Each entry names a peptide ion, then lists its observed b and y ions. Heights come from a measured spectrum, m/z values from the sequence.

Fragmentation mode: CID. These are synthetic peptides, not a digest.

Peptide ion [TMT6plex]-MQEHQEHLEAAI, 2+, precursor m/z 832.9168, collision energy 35
489.27: 10 = b2 / 506.74: 40 = b6²⁺ / 575.27: 360 = b7²⁺ / 618.31: 160 = b3 / 631.81: 300 = b8²⁺
653.36: 40 = y6 / 696.33: 790 = b9²⁺ / 731.85: 750 = b10²⁺ / 755.37: 60 = b4 / 767.37: 1000 = b11²⁺
782.40: 20 = y7 / 883.43: 70 = b5 / 1012.47: 130 = b6 / 1047.52: 20 = y9 / 1149.53: 50 = b7
1262.61: 10 = b8

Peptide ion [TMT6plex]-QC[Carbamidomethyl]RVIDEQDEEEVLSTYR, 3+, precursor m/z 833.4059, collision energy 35
338.18: 90 = y2 / 358.23: 60 = b1 / 387.22: 40 = b4²⁺ / 439.23: 20 = y3 / 443.76: 90 = b5²⁺
501.27: 910 = b6²⁺ / 518.26: 30 = b2 / 526.26: 110 = y4 / 563.27: 30 = y9²⁺ / 565.79: 110 = b7²⁺
620.79: 40 = y10²⁺ / 629.82: 130 = b8²⁺ / 639.35: 190 = y5 / 674.36: 50 = b3 / 684.82: 30 = y11²⁺
687.34: 1000 = b9²⁺ / 738.41: 190 = y6 / 749.34: 10 = y12²⁺ / 751.86: 210 = b10²⁺ / 773.43: 70 = b4
806.85: 100 = y13²⁺ / 816.38: 290 = b11²⁺ / 863.39: 20 = y14²⁺ / 867.46: 200 = y7 / 880.90: 530 = b12²⁺
886.51: 50 = b5 / 912.93: 10 = y15²⁺ / 930.44: 320 = b13²⁺ / 986.98: 100 = b14²⁺ / 990.98: 30 = y16²⁺
996.50: 150 = y8 / 1001.54: 80 = b6 / 1030.49: 60 = b15²⁺ / 1070.99: 90 = y17²⁺ / 1081.02: 30 = b16²⁺
1125.54: 360 = y9 / 1130.58: 20 = b7 / 1162.55: 80 = b17²⁺ / 1240.57: 70 = y10 / 1258.64: 20 = b8
1368.63: 50 = y11 / 1373.67: 10 = b9 / 1497.67: 190 = y12 / 1612.70: 20 = y13

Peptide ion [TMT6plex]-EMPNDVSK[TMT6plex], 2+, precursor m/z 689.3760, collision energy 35
359.21: 500 = b1 / 376.28: 180 = y1 / 444.75: 30 = y6²⁺ / 463.31: 230 = y2 / 490.25: 540 = b2
510.27: 40 = y7²⁺ / 562.38: 970 = y3 / 587.31: 40 = b3 / 677.40: 110 = y4 / 701.35: 40 = b4
791.45: 60 = y5 / 816.38: 1000 = b5 / 888.50: 930 = y6 / 915.44: 120 = b6 / 1002.48: 70 = b7
1019.54: 270 = y7

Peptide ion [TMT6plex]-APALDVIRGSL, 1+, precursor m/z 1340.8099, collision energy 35
432.26: 20 = y4 / 469.30: 50 = b3 / 545.34: 40 = y5 / 582.38: 70 = b4 / 644.41: 1000 = y6
697.41: 540 = b5 / 759.44: 100 = y7 / 796.48: 270 = b6 / 872.52: 30 = y8 / 909.56: 250 = b7
943.56: 20 = y9 / 1040.61: 280 = y10 / 1065.66: 410 = b8 / 1122.68: 70 = b9 / 1209.72: 200 = b10

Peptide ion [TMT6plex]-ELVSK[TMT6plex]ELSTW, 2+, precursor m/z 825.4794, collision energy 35
306.14: 20 = y2 / 359.21: 260 = b1 / 472.30: 280 = b2 / 508.33: 200 = b5²⁺ / 571.37: 240 = b3
572.85: 1000 = b6²⁺ / 629.39: 850 = b7²⁺ / 658.40: 130 = b4 / 672.91: 960 = b8²⁺ / 723.43: 630 = b9²⁺
992.56: 100 = y6 / 1015.66: 40 = b5 / 1079.59: 390 = y7 / 1144.70: 60 = b6 / 1178.66: 180 = y8
1257.78: 50 = b7 / 1291.75: 200 = y9 / 1344.81: 40 = b8

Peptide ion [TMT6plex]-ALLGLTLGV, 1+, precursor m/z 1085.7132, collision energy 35
414.29: 70 = b2 / 527.38: 200 = b3 / 584.40: 190 = b4 / 672.43: 20 = y7 / 697.48: 330 = b5
785.51: 20 = y8 / 798.53: 720 = b6 / 911.61: 760 = b7 / 968.63: 1000 = b8

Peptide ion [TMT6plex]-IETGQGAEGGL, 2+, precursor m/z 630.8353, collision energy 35
189.12: 28 = y2 / 246.14: 194 = y3 / 343.25: 139 = b1 / 375.19: 333 = y4 / 446.22: 56 = y5
472.30: 417 = b2 / 503.25: 222 = y6 / 573.34: 1000 = b3 / 688.33: 83 = y8 / 758.42: 305 = b5
789.37: 194 = y9 / 815.45: 83 = b6 / 886.48: 694 = b7 / 918.42: 83 = y10 / 1015.53: 583 = b8
1072.55: 83 = b9 / 1129.57: 83 = b10

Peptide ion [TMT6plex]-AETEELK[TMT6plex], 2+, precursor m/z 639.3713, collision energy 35
301.21: 170 = b1 / 374.23: 20 = y4²⁺ / 376.28: 580 = y1 / 424.75: 20 = y5²⁺ / 430.25: 480 = b2
489.36: 630 = y2 / 531.30: 240 = b3 / 618.40: 1000 = y3 / 660.34: 350 = b4 / 747.45: 190 = y4
789.38: 580 = b5 / 848.49: 540 = y5 / 902.47: 310 = b6 / 977.54: 200 = y6

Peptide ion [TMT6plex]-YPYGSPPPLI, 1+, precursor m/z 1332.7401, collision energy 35
393.23: 60 = b1 / 439.29: 70 = y4 / 490.29: 10 = b2 / 536.34: 330 = y5 / 623.38: 10 = y6
653.35: 70 = b3 / 710.37: 130 = b4 / 797.40: 1000 = b5 / 894.46: 40 = b6 / 940.51: 390 = y9
991.51: 10 = b7 / 1201.65: 200 = b9

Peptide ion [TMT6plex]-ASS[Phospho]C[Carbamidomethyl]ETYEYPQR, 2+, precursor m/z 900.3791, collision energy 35
301.21: 100 = b1 / 303.18: 10 = y2 / 388.24: 60 = b2 / 400.23: 310 = y3 / 543.25: 10 = y8²⁺
563.29: 1000 = y4 / 692.34: 150 = y5 / 706.76: 10 = y10²⁺ / 715.27: 20 = b4 / 844.31: 310 = b5
855.40: 340 = y6 / 945.36: 20 = b6 / 956.45: 280 = y7 / 1085.49: 80 = y8 / 1108.42: 30 = b7
1237.46: 440 = b8 / 1245.52: 420 = y9 / 1400.53: 270 = b9 / 1412.52: 30 = y10 / 1499.55: 40 = y11
1625.64: 50 = b11

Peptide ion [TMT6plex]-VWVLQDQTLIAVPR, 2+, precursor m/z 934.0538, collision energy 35
272.17: 80 = y2 / 329.24: 340 = b1 / 371.24: 70 = y3 / 442.28: 310 = y4 / 506.79: 20 = y9²⁺
515.32: 490 = b2 / 555.36: 140 = y5 / 570.82: 20 = y10²⁺ / 614.39: 650 = b3 / 627.36: 10 = y11²⁺
668.45: 110 = y6 / 727.47: 430 = b4 / 769.49: 130 = y7 / 855.53: 310 = b5 / 897.55: 1000 = y8
970.56: 780 = b6 / 1012.58: 330 = y9 / 1098.61: 100 = b7 / 1140.64: 460 = y10 / 1199.66: 130 = b8
1253.72: 760 = y11 / 1312.75: 190 = b9 / 1352.79: 360 = y12 / 1425.83: 280 = b10 / 1496.87: 220 = b11
1538.87: 830 = y13 / 1595.94: 220 = b12 / 1692.99: 50 = b13

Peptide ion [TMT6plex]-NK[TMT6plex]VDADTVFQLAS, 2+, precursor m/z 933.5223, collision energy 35
344.21: 30 = b1 / 551.32: 150 = b6²⁺ / 601.84: 60 = b7²⁺ / 651.38: 120 = b8²⁺ / 701.47: 70 = b2
724.91: 210 = b9²⁺ / 761.92: 20 = y12²⁺ / 788.94: 1000 = b10²⁺ / 800.54: 50 = b3 / 845.48: 700 = b11²⁺
881.00: 640 = b12²⁺ / 915.57: 370 = b4 / 986.60: 10 = b5 / 1101.63: 70 = b6 / 1202.68: 10 = b7
1301.75: 60 = b8 / 1448.81: 30 = b9 / 1522.83: 20 = y12

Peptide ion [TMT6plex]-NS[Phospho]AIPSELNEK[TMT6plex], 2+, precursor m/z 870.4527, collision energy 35
344.21: 40 = b1 / 376.28: 80 = y1 / 474.76: 70 = y6²⁺ / 505.32: 30 = y2 / 511.21: 40 = b2
579.83: 20 = y8²⁺ / 582.25: 10 = b3 / 615.35: 50 = y9²⁺ / 619.36: 30 = y3 / 695.33: 530 = b4
698.85: 30 = y10²⁺ / 732.45: 80 = y4 / 792.39: 40 = b5 / 861.49: 130 = y5 / 948.52: 20 = y6
1008.46: 10 = b7 / 1045.57: 1000 = y7 / 1121.54: 10 = b8 / 1158.66: 100 = y8 / 1229.69: 170 = y9
1364.63: 30 = b10 / 1396.69: 20 = y10

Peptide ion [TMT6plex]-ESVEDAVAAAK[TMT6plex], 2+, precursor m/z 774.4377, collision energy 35
344.73: 237 = y5²⁺ / 359.21: 474 = b1 / 376.28: 421 = y1 / 446.24: 263 = b2 / 447.31: 631 = y2
502.28: 105 = y8²⁺ / 518.35: 526 = y3 / 545.31: 553 = b3 / 589.39: 790 = y4 / 595.33: 158 = y10²⁺
674.36: 526 = b4 / 688.46: 579 = y5 / 759.49: 1000 = y6 / 789.38: 1000 = b5 / 860.42: 342 = b6
874.52: 316 = y7 / 959.49: 421 = b7 / 1003.56: 211 = y8 / 1030.53: 263 = b8 / 1101.56: 158 = b9
1102.63: 474 = y9 / 1172.60: 79 = b10 / 1189.66: 132 = y10